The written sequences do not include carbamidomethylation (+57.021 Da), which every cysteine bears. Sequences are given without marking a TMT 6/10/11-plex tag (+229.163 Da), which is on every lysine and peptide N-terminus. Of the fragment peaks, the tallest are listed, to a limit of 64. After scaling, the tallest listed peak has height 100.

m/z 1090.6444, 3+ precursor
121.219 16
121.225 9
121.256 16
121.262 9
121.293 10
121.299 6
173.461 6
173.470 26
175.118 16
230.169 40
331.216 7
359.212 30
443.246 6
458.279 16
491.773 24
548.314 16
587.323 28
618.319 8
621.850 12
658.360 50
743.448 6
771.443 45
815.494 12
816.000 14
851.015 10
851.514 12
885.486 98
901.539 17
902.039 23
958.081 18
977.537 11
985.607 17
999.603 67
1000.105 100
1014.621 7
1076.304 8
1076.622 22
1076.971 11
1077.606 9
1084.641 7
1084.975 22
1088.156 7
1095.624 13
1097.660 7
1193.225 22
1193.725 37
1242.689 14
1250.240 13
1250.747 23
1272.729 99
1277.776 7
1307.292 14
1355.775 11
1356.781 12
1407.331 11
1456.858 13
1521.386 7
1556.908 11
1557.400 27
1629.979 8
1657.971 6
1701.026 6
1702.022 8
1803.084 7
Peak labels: 175.12 y1+; 230.17 tag ion; 331.22 a1+; 359.21 b1+; 458.28 b2+; 587.32 b3+; 618.32 y5+; 658.36 b4+; 743.45 a5+; 771.44 b5+; 815.49 y12++; 816.00 y12++ isotope; 851.02 y13++; 851.51 y13++ isotope; 885.49 b6+; 901.54 y14++; 902.04 y14++ isotope; 958.08 y15++; 977.54 y8+; 999.60 b14++; 1000.11 b14++ isotope; 1014.62 y16++; 1077.61 b8-H2O+; 1084.64 prec-H2O+++; 1084.98 prec-NH3+++; 1088.16 y17++; 1095.62 b8+; 1097.66 b16++; 1193.23 y19++; 1193.73 y19++ isotope; 1242.69 b9+; 1250.24 y20++; 1250.75 y20++ isotope; 1272.73 y11+; 1355.78 b10+; 1356.78 b10+ isotope; 1629.98 y12+; 1701.03 y13+; 1702.02 y13+ isotope
Leading candidate: EVEAINPLFLLTAKPVVFLVNLSER
ID confidence: 0.99
Modifications: only the fixed ones | Molecular formula: C148[13C]8H255N33[15N]2O40 | Monoisotopic mass: 3268.9205 Da | Precursor mass error: -2.8 ppm | Intensity explained: 75% | Cleavages seen: 17 of 24 | Source protein: Obg-like ATPase 1 (CTHT_0053310, G0SDX2) | Species: Chaetomium thermophilum | Neutral mass: 3268.911 Da

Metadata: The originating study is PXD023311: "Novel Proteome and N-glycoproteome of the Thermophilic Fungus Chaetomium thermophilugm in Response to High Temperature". Derived from Thermochaetoides thermophila. The peptides come from proteins digested with trypsin. The peptide ions were fragmented by HCD; the mass spectrometer was Q Exactive Plus.